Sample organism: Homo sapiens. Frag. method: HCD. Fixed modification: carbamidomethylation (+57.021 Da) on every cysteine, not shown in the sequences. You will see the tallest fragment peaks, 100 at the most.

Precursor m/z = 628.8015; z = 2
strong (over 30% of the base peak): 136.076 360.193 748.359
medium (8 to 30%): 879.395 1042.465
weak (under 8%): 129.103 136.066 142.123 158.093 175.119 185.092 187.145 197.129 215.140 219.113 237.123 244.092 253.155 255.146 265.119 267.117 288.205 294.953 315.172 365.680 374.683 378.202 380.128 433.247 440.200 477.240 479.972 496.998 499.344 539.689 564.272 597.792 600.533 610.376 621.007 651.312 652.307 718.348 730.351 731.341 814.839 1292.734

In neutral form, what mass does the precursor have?
In daltons, 1255.588, from (m/z − 1.00728) × 2.

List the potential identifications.
LTYMPSSSGSAR (prob. 99%)

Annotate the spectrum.
y1 175.119
y5 477.240
y6 564.272
y7 651.312
y8 748.359
y8²⁺ 374.683
y9 879.395
y9²⁺ 440.200
y10 1042.465
b2 215.140
b3 378.202
y1-NH3 158.093
y3-H2O 315.172
y8-H2O 730.351
y8-NH3 731.341
y8-H2O²⁺ 365.680
b2-H2O 197.129
b3-H2O 360.193
a2 187.145
int PS 185.092
int TY-CO 237.123
int TY 265.119
Y immonium 136.076

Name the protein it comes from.
Dual specificity protein phosphatase 10 (DUSP10, Q9Y6W6), residues 58 to 69.